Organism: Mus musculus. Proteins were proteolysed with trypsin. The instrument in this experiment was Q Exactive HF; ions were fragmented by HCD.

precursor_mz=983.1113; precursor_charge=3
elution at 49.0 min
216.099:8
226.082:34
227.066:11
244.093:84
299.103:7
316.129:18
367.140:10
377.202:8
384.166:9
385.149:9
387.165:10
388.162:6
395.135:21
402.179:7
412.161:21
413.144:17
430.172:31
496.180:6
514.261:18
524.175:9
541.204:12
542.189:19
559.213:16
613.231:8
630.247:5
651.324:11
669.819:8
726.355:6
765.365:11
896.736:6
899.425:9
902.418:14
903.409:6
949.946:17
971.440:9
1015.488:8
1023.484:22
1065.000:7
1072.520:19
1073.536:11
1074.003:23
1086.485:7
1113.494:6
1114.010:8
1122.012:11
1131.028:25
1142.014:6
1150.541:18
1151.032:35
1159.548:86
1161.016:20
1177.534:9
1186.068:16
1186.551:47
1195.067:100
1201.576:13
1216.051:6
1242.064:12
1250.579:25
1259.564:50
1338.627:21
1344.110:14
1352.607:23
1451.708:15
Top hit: (+42.01)-SNWEAGNTFTC(+57.02)SVLHEGLHNHHTEK, 60%
Measured neutral mass: 2946.312 Da
Peaks accounted for: 216.099 a2; 226.082 b2-18; 227.066 b2-17; 244.093 b2; 316.129 int(WE); 377.202 y3; 387.165 int(WEA); 402.179 a3; 412.161 b3-18; 413.144 b3-17; 430.172 b3; 514.261 y4; 541.204 b4-18; 542.189 b4-17; 559.213 b4; 613.231 b5-17; 630.247 b5; 651.324 y5; 669.819 y11^2; 726.355 y12^2; 765.365 y6; 899.425 y15^2; 902.418 y7; 949.946 y16^2; 1015.488 y8; 1023.484 y17^2; 1065.000 y18-18^2; 1072.520 y9; 1074.003 y18^2; 1122.012 y19-18^2; 1131.028 y19^2; 1150.541 y20-18^2; 1151.032 y20-17^2; 1159.548 y20^2; 1186.068 y21-18^2; 1186.551 y21-17^2; 1195.067 y21^2; 1201.576 y10; 1250.579 y22-18^2; 1259.564 y22^2; 1338.627 y11; 1344.110 y23-17^2; 1352.607 y23^2; 1451.708 y12